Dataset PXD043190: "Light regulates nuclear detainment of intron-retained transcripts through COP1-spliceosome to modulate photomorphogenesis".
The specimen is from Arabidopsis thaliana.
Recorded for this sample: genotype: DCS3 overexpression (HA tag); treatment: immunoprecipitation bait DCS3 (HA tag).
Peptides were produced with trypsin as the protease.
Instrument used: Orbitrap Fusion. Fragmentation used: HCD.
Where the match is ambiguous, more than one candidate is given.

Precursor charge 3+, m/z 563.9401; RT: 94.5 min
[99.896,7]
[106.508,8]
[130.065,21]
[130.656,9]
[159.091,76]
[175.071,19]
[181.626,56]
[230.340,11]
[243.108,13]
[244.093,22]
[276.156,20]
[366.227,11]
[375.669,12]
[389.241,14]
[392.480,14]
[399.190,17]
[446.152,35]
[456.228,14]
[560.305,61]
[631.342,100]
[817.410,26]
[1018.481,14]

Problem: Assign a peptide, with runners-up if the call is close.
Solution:
#1 DSNEILNSWAGNLEK (99%)

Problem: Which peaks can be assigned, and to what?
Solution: 631.342 = y6 | 159.091 = W immonium | 560.305 = y5 | 446.152 = b4 | 244.093 = int. NE | 276.156 = y2 | 175.071 = a2 | 389.241 = y3 | 243.108 = int. AGN

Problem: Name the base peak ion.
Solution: You are looking at y6 at m/z 631.342, which corresponds to the last 6 residues (AGNLEK), charge 1+.